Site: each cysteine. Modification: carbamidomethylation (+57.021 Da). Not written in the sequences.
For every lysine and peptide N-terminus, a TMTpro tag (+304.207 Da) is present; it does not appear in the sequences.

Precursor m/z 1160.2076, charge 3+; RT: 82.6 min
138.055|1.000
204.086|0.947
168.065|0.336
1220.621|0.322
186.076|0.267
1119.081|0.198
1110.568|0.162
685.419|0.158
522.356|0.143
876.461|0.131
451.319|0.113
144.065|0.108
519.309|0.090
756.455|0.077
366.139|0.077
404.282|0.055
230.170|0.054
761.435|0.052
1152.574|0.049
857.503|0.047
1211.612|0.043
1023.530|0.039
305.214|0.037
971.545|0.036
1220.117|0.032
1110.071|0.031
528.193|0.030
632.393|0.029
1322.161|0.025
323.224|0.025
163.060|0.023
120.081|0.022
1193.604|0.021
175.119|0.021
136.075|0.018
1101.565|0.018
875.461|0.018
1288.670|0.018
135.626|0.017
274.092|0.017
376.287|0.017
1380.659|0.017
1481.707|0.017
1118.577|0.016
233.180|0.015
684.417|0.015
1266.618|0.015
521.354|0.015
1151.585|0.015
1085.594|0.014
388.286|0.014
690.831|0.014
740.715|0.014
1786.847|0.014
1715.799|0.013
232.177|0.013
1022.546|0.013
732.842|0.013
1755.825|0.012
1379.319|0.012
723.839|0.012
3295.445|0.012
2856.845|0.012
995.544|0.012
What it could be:
1. VDLEDFENNTAYAK carrying about 1241 Da of N-glycan of unsettled composition (confidence 0.90)
Precursor neutral mass: 3477.601 Da
Fragment matches: 451.32 y1 | 522.36 y2 | 685.42 y3 | 756.46 y4 | 857.50 y5 | 971.55 y6 | 1085.59 y7 | 404.28 b1 | 519.31 b2 | 632.39 b3 | 761.44 b4 | 876.46 b5 | 1023.53 b6 | 1152.57 b7 | 1266.62 b8 | 1380.66 b9 | 1481.71 b10 | 1715.80 b12 | 1786.85 b13 | 376.29 a1 | 138.06 ox HexNAc fragment | 144.07 ox HexNAc fragment | 168.07 ox HexNAc-2H2O | 186.08 ox HexNAc-H2O | 204.09 ox HexNAc | 366.14 ox HexHexNAc | 528.19 ox Hex2HexNAc | 1119.08 Y0 2+ | 1220.62 Y1 2+ | 1322.16 Y2 2+ | 120.08 imm. F | 136.08 imm. Y | 305.21 cleaved tag

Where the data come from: The biological material was derived from Homo sapiens. Digestion enzyme: trypsin. Run on Orbitrap Exploris 480, fragmented with HCD.